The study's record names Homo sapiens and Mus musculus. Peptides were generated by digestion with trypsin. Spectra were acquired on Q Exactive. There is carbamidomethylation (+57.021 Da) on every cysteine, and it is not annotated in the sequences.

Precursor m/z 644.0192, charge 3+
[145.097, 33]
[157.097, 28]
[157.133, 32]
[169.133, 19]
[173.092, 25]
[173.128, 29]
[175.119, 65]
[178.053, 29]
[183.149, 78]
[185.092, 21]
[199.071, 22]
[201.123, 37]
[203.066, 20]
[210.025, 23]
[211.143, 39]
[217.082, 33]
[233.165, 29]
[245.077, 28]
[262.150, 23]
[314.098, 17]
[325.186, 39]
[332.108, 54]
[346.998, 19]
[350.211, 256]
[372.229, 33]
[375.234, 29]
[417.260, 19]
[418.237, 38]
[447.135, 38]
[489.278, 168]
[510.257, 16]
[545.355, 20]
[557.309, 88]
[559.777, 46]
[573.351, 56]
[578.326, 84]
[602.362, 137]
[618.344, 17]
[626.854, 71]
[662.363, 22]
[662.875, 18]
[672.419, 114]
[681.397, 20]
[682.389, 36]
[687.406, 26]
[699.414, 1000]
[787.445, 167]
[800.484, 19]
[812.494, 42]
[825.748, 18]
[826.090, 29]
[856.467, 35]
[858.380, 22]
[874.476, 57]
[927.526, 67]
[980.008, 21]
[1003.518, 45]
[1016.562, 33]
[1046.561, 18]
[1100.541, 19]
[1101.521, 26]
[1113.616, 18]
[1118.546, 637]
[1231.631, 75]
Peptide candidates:
1. FIRGVVDSEDIPLNLSR, probability 0.50
2. FIRGVVDSEDLPLNISR, probability 0.50
I/L variants: identical fragment masses.
Precursor neutral mass: 1929.036 Da
Labelled peaks for the first candidate: {"157.097": "internal-GV", "173.128": "internal-LS-CO", "175.119": "y1", "183.149": "internal-IP-CO", "199.071": "internal-SE-H2O", "201.123": "internal-LS", "203.066": "internal-DS", "211.143": "internal-IP", "217.082": "internal-SE", "233.165": "a2", "245.077": "internal-ED", "262.150": "y2", "314.098": "internal-DSE-H2O", "325.186": "internal-PLN", "332.108": "internal-DSE", "350.211": "y6 2+", "375.234": "y3", "417.260": "b3", "447.135": "internal-DSED", "489.278": "y4", "545.355": "a5", "559.777": "b10 2+", "573.351": "b5", "602.362": "y5", "672.419": "b6", "681.397": "y6-H2O", "682.389": "y6-NH3", "699.414": "y6", "787.445": "b7", "812.494": "y7", "856.467": "b8-H2O", "874.476": "b8", "927.526": "y8", "1003.518": "b9", "1100.541": "b10-H2O", "1101.521": "b10-NH3", "1118.546": "b10", "1231.631": "b11"}